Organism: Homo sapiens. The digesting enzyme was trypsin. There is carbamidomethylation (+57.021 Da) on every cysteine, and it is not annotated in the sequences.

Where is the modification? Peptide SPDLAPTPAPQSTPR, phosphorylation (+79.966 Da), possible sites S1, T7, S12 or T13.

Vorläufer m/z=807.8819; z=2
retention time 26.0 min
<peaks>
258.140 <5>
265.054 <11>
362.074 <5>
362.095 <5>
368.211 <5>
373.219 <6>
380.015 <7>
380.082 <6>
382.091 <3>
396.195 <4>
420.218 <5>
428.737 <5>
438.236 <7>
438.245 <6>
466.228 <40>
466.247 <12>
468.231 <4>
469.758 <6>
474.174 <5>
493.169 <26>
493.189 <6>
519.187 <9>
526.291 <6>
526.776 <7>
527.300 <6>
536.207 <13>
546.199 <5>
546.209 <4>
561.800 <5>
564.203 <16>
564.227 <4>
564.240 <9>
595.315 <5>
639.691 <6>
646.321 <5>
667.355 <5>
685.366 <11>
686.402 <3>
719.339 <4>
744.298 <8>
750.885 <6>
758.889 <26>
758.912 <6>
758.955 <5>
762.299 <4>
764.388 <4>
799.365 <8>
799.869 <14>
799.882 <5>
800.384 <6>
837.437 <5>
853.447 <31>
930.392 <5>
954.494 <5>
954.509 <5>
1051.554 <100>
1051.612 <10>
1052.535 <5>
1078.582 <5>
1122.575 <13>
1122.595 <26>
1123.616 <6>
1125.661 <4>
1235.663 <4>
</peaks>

The peptide is S(+79.97)PDLAPTPAPQSTPR; the site is S1. The site that agrees with b4 at 493.169, y10 at 1051.554 and y11 at 1122.595 is S1 and not T7. y8 at 853.447, y10 at 1051.554 and y11 at 1122.595 can be matched with the modification on S1, but not with it on S12. y8 at 853.447, y10 at 1051.554 and y11 at 1122.595 will fit S1 but will not fit T13.

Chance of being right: 99%
Fragment matches: 373.22 y3, 685.37 y6, 853.45 y8, 954.49 y9, 1051.55 y10, 1122.60 y11, 561.80 y11^2, 1235.66 y12, 265.05 b2, 380.08 b3, 493.17 b4, 564.20 b5, 762.30 b7, 930.39 b9, 667.36 y6-18, 362.07 b3-18, 466.23 b5-98, 546.20 b5-18, 744.30 b7-18, 536.21 a5, 758.89 p-98^2, 799.37 p-17^2, 799.87 p-17^2 isotope